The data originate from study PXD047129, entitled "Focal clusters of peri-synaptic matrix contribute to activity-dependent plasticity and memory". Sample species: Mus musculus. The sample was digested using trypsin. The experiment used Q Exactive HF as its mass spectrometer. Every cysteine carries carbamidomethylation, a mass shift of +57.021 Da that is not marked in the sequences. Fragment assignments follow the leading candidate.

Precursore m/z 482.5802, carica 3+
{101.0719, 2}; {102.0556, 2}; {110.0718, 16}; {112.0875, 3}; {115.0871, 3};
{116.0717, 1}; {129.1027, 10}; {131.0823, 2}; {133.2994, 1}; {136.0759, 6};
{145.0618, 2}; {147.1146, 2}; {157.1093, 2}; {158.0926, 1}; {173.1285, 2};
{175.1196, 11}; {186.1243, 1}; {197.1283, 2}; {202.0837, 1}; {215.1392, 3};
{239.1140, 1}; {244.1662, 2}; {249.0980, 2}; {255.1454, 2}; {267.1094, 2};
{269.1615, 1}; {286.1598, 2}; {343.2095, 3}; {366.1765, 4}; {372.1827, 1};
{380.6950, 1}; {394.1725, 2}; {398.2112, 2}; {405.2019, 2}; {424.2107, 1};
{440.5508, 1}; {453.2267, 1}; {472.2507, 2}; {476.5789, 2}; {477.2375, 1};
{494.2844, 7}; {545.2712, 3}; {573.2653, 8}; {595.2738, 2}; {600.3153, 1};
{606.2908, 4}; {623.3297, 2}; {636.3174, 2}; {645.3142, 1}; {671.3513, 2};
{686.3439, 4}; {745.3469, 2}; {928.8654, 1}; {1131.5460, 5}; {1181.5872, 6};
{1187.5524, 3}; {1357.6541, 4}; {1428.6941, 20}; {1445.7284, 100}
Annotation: 175.1196 (y1); 494.2844 (y3); 623.3297 (y4); 380.6950 (y5 2+); 1131.5460 (y8); 158.0926 (b3 2+); 573.2653 (b5); 686.3439 (b6); 636.3174 (b10 2+); 157.1093 (y1-H2O); 606.2908 (y4-NH3); 372.1827 (y5-NH3 2+); 1357.6541 (y10-NH3); 131.0823 (a2); 545.2712 (a5); 476.5789 (precursor-H2O 3+); 1445.7284 (precursor); 102.0556 (imm E); 110.0718 (imm H); 112.0875 (imm R-NH3); 136.0759 (imm Y)
Best match: ASREEIHEYRR (confident)
Theoretical neutral mass: 1444.7171 Da
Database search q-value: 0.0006
Source protein: Alpha-internexin (Ina, P46660)
Observed mass: 1444.719 Da
Stretches of unproven order: A1-R3, Y9-R10
Probable co-eluting peptide: EHRPPCAQEAPR/3 at m/z 483.23, with 267.1094 (b2); 343.2095 (y3); 472.2507 (y4); 600.3153 (y5); 671.3513 (y6); 1181.5872 (y10)